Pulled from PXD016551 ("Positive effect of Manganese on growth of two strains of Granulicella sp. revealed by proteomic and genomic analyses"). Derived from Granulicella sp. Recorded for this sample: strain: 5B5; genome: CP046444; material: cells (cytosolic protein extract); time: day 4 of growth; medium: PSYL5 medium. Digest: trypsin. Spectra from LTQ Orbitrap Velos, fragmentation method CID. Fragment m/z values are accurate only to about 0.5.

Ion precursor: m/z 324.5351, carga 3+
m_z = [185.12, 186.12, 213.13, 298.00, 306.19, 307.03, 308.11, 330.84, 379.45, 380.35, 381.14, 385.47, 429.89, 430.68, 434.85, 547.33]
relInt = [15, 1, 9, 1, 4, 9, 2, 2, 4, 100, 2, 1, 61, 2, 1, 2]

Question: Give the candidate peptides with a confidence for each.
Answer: IVVIEKDR [0.99]

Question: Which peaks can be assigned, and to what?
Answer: 185.12 (a2), 213.13 (b2 or b4++), 380.35 (y6++), 429.89 (y7++), 547.33 (y4)

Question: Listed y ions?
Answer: y4, y6 and y7.

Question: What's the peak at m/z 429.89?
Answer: The signal at m/z 429.89 is annotated y7++: the last 7 residues (VVIEKDR), charge 2+.